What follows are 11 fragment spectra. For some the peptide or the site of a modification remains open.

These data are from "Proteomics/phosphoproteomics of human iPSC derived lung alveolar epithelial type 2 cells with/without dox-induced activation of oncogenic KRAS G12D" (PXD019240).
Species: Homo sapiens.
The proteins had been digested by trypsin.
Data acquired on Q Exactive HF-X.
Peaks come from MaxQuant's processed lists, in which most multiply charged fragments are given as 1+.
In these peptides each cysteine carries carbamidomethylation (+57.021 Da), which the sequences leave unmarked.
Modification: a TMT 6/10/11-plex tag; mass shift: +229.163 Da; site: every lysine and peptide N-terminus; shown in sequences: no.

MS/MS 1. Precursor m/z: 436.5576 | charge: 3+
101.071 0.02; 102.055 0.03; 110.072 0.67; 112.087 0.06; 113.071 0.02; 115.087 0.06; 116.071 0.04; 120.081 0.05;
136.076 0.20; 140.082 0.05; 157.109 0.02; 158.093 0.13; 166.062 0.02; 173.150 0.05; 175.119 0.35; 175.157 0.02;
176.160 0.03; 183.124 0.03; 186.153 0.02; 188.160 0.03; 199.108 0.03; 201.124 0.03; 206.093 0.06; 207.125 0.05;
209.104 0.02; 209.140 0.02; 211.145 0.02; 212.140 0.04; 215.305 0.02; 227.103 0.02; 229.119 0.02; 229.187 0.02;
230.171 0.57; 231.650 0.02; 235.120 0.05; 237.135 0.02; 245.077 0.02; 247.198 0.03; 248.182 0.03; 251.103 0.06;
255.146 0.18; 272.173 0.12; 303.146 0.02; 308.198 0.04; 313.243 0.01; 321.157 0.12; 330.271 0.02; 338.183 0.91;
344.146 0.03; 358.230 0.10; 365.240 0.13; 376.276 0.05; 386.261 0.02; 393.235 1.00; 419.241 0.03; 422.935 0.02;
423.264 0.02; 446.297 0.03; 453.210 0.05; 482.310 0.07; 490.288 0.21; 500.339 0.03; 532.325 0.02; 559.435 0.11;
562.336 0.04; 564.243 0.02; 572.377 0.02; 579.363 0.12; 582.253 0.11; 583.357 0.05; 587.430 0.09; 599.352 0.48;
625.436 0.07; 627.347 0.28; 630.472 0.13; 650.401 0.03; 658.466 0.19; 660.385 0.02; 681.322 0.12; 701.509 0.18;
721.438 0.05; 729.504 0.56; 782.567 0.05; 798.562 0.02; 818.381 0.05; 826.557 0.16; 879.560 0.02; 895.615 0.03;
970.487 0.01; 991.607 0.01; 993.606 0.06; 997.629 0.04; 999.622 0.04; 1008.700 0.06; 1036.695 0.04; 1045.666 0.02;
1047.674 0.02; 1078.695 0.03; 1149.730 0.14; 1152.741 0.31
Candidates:
- YPHVEDYR | 0.99
Molecular formula: C57[13C]4H87N14[15N]O17; Bonds covered: 7 of 7
Labelled peaks: Imm-E at 102.055, Imm-H at 110.072, Imm-R-NH3 at 112.087, Imm-Y at 136.076, y1-H2O at 157.109, y1-NH3 at 158.093, y1 at 175.119, VE-CO internal at 201.124, PH-CO internal at 207.125, HV-CO internal at 209.140, VE internal at 229.119, intact tag at 230.171, PH internal at 235.120, HV internal at 237.135, ED internal at 245.077, y2-NH3 at 321.157, y2 at 338.183, VED internal at 344.146, a1 at 365.240, b1 at 393.235, y3 at 453.210, b2 at 490.288, y4-H2O at 564.243, y4 at 582.253, a3 at 599.352, b3 at 627.347, y5 at 681.322, y6 at 818.381, b6 at 970.487

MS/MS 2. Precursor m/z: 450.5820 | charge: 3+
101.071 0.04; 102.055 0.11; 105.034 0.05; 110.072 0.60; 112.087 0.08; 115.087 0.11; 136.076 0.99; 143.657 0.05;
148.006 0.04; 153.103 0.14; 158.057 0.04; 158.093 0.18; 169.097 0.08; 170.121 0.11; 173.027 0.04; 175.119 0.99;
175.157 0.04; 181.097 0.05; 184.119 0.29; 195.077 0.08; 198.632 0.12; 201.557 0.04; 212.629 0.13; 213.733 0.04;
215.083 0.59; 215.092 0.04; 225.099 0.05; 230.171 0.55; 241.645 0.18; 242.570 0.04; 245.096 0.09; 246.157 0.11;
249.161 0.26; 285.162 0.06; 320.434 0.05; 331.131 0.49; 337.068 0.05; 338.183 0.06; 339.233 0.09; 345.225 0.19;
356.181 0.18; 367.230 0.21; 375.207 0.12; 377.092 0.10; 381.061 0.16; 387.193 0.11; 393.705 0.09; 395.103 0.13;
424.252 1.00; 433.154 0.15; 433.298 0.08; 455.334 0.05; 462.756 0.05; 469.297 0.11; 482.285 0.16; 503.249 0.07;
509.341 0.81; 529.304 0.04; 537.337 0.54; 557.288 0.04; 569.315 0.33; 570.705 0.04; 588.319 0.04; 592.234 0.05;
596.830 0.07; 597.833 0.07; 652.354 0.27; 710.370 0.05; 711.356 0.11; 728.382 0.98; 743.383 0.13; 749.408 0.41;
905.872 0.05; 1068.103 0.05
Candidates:
- HGIPM(ox)SHVAR | 0.99
Molecular formula: C55[13C]4H97N18[15N]O15S; Bonds covered: 8 of 9
Labelled peaks: Imm-H at 110.072, Imm-R-NH3 at 112.087, y1-NH3 at 158.093, y1 at 175.119, b1 2+ at 184.119, b2 2+ at 212.629, SH internal at 225.099, intact tag at 230.171, y4 2+ at 241.645, PM(ox) internal at 245.096, y2 at 246.157, y5 2+ at 285.162, a1 at 339.233, y3 at 345.225, b1 at 367.230, b2 at 424.252, y4 at 482.285, a3 at 509.341, b3 at 537.337, y5 at 569.315, b9 2+ at 588.319, y6-CH4SO at 652.354, y7-CH4SO at 749.408

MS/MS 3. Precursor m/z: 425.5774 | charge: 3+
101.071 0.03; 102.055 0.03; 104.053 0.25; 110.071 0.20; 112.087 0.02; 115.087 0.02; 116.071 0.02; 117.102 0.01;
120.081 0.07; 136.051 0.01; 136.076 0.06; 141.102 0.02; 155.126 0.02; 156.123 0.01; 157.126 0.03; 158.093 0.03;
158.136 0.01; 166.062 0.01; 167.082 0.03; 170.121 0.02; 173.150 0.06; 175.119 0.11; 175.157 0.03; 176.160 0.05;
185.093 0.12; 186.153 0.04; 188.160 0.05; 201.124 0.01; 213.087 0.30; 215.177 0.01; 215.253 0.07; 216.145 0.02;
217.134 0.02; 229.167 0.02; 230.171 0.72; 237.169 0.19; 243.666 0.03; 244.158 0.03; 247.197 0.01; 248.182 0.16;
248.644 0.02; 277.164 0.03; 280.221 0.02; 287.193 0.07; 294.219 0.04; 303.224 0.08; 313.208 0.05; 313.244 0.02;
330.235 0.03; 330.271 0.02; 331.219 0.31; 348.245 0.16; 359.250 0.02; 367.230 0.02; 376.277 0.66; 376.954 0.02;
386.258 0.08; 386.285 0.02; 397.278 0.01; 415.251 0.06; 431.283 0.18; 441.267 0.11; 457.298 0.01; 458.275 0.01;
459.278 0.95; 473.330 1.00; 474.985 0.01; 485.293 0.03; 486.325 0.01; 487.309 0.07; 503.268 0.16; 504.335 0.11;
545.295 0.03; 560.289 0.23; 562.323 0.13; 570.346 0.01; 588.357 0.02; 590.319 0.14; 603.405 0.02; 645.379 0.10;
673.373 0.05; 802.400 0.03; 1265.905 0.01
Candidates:
- TQMPDPK | 0.99
Molecular formula: C50[13C]8H97N11[15N]2O16S; Bonds covered: 6 of 6
Labelled peaks: Imm-Q at 101.071, Imm-M at 104.053, PD-CO internal at 185.093, PD internal at 213.087, intact tag at 230.171, y2 2+ at 237.169, a1 at 303.224, b1 at 331.219, y1-NH3 at 359.250, y1 at 376.277, a2 at 431.283, b2-H2O at 441.267, b2 at 459.278, y2 at 473.330, a3 at 562.323, y3-H2O at 570.346, y3 at 588.357, b3 at 590.319, b5 at 802.400

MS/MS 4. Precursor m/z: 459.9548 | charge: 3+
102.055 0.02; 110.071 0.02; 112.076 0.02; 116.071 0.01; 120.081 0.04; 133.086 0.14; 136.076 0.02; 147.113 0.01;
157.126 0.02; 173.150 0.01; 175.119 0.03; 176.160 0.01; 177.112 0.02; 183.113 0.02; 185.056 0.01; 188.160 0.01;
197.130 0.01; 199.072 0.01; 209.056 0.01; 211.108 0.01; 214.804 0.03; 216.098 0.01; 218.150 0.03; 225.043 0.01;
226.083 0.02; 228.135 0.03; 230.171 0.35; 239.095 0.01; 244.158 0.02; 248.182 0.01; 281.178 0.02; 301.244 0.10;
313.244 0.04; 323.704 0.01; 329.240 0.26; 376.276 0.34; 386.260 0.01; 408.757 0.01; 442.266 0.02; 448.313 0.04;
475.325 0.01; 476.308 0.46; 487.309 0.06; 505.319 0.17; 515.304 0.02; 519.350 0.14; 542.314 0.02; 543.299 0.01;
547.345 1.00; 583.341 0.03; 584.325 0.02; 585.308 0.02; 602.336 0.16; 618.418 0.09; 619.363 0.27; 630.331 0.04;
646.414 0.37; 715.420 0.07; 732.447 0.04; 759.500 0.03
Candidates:
- VFAVLNEK | 0.99
Molecular formula: C59[13C]8H110N12[15N]2O16; Bonds covered: 7 of 7
Labelled peaks: Imm-E at 102.055, Imm-F at 120.081, LN internal at 228.135, intact tag at 230.171, y2-H2O 2+ at 244.158, a1 at 301.244, b1 at 329.240, y1 at 376.276, a2 at 448.313, b2 at 476.308, y2-H2O at 487.309, y2 at 505.319, a3 at 519.350, b3 at 547.345, y3-NH3 at 602.336, a4 at 618.418, y3 at 619.363, b4 at 646.414, y4-NH3 at 715.420, y4 at 732.447, b5 at 759.500

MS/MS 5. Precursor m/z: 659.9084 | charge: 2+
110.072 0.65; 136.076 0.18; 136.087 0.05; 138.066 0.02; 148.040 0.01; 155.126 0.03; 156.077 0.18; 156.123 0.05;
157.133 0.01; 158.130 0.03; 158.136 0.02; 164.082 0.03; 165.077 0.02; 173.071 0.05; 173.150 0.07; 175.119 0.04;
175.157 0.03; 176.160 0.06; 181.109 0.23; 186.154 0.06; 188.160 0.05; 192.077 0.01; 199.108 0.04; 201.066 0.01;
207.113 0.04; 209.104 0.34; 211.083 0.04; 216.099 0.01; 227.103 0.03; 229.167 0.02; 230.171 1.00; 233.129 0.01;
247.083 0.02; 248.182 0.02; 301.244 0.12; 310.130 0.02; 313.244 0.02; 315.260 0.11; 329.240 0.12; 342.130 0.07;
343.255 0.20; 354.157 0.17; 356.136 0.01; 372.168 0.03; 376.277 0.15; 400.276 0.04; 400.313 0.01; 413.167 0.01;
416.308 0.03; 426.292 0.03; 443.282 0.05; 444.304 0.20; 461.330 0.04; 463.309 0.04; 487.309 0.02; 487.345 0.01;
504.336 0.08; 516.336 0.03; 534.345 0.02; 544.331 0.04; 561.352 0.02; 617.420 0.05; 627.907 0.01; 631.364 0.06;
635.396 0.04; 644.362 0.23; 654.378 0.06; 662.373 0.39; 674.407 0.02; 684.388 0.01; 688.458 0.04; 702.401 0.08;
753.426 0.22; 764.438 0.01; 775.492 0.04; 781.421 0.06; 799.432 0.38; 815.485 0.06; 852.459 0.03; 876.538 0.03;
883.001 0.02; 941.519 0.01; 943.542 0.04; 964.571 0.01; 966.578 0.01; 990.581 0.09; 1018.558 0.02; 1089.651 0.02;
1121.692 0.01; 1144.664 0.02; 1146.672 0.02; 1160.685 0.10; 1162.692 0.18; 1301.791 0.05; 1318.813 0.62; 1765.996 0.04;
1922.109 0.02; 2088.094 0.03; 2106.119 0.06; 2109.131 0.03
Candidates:
- VNTSALQK | 0.90
Molecular formula: C52[13C]8H105N13[15N]2O17; Bonds covered: 7 of 7
Labelled peaks: intact tag at 230.171, a1 at 301.244, b1 at 329.240, y1 at 376.277, b2 at 443.282, y2-NH3 at 487.309, y2 at 504.336, a3 at 516.336, b3 at 544.331, y3 at 617.420, b4 at 631.364, a5 at 674.407, b5-H2O at 684.388, y4 at 688.458, b5 at 702.401, y5 at 775.492, b6 at 815.485, y6 at 876.538, b7 at 943.542, y7 at 990.581, precursor at 1318.813

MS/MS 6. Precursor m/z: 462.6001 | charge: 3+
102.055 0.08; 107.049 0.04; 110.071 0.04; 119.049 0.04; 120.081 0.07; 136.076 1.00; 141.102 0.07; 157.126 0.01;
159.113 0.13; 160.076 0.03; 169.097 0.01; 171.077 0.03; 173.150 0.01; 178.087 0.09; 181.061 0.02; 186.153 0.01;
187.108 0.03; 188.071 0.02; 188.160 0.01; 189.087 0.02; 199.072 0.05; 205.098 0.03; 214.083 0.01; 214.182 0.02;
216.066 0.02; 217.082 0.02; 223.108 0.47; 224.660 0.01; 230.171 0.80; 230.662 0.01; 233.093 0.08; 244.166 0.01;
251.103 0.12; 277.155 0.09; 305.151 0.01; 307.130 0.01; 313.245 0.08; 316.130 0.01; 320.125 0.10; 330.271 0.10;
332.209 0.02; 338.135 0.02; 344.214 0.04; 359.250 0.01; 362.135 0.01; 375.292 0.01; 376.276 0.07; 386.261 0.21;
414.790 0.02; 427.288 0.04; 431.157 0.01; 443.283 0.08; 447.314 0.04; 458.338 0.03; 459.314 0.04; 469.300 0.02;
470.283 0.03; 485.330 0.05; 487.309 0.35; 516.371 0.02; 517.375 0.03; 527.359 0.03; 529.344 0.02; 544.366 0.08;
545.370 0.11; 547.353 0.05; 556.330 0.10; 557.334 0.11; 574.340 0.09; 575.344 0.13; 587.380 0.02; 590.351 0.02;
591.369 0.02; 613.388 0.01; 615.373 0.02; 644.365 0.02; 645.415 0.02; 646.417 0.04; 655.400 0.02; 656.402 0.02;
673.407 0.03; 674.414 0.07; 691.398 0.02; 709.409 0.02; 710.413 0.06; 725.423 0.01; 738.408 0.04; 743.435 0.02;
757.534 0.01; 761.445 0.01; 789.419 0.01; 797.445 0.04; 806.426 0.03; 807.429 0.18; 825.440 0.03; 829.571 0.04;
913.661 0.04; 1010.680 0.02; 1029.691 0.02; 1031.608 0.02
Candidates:
- NVFTM(ox)TAK | 0.90
Molecular formula: C56[13C]8H106N12[15N]2O17S; Bonds covered: 6 of 7
Labelled peaks: Imm-F at 120.081, intact tag at 230.171, b1 at 344.214, y1-NH3 at 359.250, y1 at 376.276, b2 at 443.283, y2 at 447.314, b3 at 590.351, b4 at 691.398

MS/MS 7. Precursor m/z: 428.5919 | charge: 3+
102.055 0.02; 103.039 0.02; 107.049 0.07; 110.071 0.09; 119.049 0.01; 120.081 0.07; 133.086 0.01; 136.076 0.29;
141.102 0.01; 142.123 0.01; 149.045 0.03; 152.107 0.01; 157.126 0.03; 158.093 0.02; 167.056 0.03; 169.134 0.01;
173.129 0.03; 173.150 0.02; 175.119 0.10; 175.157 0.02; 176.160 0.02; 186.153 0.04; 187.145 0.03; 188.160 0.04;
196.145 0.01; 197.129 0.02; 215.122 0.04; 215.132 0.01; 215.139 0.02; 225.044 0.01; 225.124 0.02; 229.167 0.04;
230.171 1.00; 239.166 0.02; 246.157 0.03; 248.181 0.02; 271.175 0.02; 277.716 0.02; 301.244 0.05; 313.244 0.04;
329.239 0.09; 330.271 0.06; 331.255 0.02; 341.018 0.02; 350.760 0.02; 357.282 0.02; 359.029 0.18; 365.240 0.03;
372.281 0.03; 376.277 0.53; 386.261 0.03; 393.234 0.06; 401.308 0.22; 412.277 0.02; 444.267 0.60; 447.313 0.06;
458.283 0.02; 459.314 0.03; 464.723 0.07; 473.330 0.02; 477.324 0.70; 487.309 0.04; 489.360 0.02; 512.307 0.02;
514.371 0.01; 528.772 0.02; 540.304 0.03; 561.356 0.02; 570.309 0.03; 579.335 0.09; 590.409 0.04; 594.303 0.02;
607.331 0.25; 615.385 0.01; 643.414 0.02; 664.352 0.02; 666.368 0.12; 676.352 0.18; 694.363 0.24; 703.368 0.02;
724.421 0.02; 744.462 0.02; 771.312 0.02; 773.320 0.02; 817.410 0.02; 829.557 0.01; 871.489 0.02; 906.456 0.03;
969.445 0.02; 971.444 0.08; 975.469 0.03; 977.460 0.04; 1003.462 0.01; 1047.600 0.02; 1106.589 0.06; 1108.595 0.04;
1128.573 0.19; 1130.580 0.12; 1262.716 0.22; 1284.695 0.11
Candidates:
- VDYSITK | 0.95
Molecular formula: C53[13C]8H100N10[15N]2O17; Bonds covered: 6 of 6
Labelled peaks: Imm-Y at 136.076, IT-CO internal at 187.145, IT-H2O internal at 197.129, IT internal at 215.139, intact tag at 230.171, y2 2+ at 239.166, a1 at 301.244, b1 at 329.239, y1 at 376.277, b2 at 444.267, y2-H2O at 459.314, y2 at 477.324, a3 at 579.335, y3 at 590.409, b3 at 607.331, a4 at 666.368, b4-H2O at 676.352, b4 at 694.363

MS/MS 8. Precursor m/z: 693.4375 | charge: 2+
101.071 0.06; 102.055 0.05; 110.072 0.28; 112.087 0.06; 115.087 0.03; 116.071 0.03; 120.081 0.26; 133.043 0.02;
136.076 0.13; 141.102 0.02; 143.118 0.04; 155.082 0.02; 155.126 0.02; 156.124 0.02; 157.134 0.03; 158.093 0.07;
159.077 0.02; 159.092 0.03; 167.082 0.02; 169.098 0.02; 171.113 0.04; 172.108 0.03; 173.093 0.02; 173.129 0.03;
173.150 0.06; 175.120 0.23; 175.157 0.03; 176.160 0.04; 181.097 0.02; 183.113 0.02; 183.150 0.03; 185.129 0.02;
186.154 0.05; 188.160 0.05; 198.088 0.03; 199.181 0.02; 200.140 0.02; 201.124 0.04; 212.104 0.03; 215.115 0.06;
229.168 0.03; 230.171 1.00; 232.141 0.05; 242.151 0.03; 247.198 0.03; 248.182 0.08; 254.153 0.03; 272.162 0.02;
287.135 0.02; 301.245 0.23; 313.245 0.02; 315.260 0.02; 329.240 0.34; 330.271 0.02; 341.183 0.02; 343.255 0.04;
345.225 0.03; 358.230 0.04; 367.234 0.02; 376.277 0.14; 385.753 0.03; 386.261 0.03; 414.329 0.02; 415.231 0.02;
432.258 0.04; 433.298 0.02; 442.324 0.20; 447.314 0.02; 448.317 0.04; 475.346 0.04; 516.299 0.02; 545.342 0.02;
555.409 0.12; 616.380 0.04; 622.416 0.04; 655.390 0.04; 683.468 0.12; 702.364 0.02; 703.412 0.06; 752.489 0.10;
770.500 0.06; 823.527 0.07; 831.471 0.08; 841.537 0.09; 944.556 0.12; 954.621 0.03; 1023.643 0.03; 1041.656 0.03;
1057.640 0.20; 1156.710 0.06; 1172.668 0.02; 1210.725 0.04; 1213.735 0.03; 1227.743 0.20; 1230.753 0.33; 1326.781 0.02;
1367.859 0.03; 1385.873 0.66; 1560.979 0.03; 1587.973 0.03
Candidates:
- VLLQSALSLGR | 0.99
Molecular formula: C59[13C]4H113N16[15N]O17; Bonds covered: 10 of 10
Labelled peaks: Imm-Q at 101.071, Imm-R-NH3 at 112.087, y1-NH3 at 158.093, y1 at 175.120, y2-NH3 at 215.115, intact tag at 230.171, y2 at 232.141, SAL internal at 272.162, QSA internal at 287.135, a1 at 301.245, b1 at 329.240, y3 at 345.225, a2 at 414.329, y4-NH3 at 415.231, y4 at 432.258, b2 at 442.324, y5 at 545.342, b3 at 555.409, y6 at 616.380, b4 at 683.468, y7 at 703.412, b5-H2O at 752.489, b5 at 770.500, b6-H2O at 823.527, y8 at 831.471, b6 at 841.537, y9 at 944.556, b7 at 954.621, b8-H2O at 1023.643, b8 at 1041.656, y10 at 1057.640, precursor at 1385.873

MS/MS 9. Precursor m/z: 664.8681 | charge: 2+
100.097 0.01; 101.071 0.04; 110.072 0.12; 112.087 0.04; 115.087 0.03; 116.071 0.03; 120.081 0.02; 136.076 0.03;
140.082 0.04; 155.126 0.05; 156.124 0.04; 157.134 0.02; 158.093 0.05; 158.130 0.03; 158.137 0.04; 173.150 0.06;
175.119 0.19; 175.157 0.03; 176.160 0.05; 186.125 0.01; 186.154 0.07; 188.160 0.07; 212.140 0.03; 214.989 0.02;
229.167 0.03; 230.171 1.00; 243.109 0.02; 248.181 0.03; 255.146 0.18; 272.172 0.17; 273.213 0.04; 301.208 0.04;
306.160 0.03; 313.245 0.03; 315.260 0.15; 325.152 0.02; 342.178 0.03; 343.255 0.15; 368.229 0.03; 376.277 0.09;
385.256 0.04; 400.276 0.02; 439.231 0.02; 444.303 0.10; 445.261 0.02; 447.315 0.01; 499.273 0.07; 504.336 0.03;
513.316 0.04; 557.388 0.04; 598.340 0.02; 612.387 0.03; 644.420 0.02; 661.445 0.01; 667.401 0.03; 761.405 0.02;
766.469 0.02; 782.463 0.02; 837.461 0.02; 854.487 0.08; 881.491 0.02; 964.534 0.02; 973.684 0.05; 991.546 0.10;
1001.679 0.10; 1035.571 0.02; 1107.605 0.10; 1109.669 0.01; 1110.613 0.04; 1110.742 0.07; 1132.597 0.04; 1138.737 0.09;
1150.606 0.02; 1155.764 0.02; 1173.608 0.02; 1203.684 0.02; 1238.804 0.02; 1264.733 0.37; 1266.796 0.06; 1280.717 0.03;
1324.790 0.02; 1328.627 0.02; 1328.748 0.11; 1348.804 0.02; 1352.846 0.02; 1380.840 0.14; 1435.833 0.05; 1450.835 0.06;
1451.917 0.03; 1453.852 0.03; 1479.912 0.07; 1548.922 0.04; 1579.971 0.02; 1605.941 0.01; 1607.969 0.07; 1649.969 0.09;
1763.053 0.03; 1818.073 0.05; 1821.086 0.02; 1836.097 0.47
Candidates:
- AM(ox)DVYQK | 0.90
Molecular formula: C53[13C]8H99N11[15N]2O17S; Bonds covered: 6 of 6
Labelled peaks: Imm-Q at 101.071, Imm-Y at 136.076, intact tag at 230.171, a1 at 273.213, b1 at 301.208, y1 at 376.277, b3-CH4SO at 499.273, y2 at 504.336, b4-CH4SO at 598.340, y3 at 667.401, b5-CH4SO at 761.405, y4 at 766.469, y5 at 881.491, y6-CH4SO at 964.534

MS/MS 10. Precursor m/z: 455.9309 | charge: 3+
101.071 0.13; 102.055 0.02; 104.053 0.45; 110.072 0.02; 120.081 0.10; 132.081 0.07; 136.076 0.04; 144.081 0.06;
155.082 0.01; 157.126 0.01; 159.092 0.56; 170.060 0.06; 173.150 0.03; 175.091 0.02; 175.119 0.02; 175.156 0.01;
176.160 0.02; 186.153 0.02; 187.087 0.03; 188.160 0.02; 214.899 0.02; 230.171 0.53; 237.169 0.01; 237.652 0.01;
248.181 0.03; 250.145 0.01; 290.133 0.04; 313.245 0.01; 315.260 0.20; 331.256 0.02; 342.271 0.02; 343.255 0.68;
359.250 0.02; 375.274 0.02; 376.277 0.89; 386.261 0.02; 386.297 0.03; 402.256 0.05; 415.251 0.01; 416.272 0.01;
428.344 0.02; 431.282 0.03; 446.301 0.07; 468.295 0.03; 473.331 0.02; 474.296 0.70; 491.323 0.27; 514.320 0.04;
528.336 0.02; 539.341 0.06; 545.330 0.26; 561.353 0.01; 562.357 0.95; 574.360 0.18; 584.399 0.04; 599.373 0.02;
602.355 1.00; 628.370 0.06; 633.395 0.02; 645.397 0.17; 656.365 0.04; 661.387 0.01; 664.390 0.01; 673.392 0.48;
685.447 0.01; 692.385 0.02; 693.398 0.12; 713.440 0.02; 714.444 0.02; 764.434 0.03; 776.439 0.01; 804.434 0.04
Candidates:
- LMQAMWK | 0.99
Molecular formula: C57[13C]8H106N12[15N]2O13S2; Bonds covered: 6 of 6
Labelled peaks: Imm-Q at 101.071, Imm-M at 104.053, Imm-W at 159.092, intact tag at 230.171, a1 at 315.260, b1 at 343.255, y1-NH3 at 359.250, y1 at 376.277, a2 at 446.301, b2 at 474.296, y2-NH3 at 545.330, y2 at 562.357, a3 at 574.360, b3 at 602.355, a4 at 645.397, b4-NH3 at 656.365, b4 at 673.392, y3 at 693.398, y4 at 764.434, a5 at 776.439, b5 at 804.434

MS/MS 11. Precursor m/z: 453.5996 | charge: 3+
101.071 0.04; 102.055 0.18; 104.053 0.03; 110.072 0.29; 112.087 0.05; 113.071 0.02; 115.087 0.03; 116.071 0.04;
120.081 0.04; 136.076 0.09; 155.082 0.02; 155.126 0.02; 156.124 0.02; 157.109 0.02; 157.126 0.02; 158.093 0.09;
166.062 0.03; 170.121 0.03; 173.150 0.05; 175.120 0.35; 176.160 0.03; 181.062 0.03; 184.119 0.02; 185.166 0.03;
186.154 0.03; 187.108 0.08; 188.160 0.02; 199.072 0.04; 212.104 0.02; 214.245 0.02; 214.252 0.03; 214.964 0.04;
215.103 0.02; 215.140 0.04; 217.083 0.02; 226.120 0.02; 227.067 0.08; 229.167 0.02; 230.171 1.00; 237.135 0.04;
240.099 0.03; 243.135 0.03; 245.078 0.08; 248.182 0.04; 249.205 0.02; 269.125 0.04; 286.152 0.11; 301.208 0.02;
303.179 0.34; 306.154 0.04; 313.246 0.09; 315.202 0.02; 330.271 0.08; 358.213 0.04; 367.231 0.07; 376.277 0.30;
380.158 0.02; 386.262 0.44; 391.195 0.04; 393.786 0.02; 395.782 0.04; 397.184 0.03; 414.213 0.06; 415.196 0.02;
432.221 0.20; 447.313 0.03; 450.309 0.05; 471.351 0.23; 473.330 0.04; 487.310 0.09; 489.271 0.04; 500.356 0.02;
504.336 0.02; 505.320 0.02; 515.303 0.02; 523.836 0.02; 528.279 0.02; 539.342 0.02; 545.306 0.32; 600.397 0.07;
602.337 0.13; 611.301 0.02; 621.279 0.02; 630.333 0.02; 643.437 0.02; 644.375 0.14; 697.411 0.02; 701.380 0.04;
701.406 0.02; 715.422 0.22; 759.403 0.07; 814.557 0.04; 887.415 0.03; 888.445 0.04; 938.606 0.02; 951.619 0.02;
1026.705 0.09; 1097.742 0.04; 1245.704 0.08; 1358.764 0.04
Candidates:
- IATEAIENIR | 0.20
- IATEALENIR | 0.20
Labelled peaks (first sequence): Imm-E at 102.055, Imm-R-NH3 at 112.087, y1-H2O at 157.109, y1-NH3 at 158.093, y1 at 175.120, intact tag at 230.171, y6 2+ at 358.213, y7-NH3 2+ at 414.213, b4 at 644.375, b5-H2O at 697.411, b5 at 715.422